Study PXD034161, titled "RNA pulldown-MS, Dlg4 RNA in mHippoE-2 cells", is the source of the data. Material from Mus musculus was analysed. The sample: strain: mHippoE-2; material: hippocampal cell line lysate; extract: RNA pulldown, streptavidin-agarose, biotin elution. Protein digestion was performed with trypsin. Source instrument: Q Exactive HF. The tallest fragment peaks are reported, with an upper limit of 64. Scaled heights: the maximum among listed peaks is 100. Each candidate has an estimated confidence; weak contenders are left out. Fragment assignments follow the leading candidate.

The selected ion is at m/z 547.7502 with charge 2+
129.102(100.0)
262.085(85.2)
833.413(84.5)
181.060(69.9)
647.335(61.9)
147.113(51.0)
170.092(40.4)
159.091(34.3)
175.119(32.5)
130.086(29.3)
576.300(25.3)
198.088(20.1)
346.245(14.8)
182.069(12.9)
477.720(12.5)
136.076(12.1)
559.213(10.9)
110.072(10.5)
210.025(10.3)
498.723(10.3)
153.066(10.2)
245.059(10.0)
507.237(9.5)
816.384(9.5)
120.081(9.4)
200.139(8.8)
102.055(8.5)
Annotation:
m/z 129.102: y1-H2O
m/z 130.086: y1-NH3
m/z 147.113: y1
m/z 159.091: imm. W
m/z 198.088: b2-CH4SO
m/z 200.139: int(AK)
m/z 245.059: b2-NH3
m/z 262.085: b2
m/z 346.245: y3
m/z 576.300: y5
m/z 647.335: y6
m/z 816.384: y7-NH3
m/z 833.413: y7
Sequence: NM[Oxidation]WADDAKK
Assignment confidence: secure
Precursor mass error: -0.4 ppm | Protein: DNA polymerase eta (Polh, Q9JJN0) | Position in protein: 62-70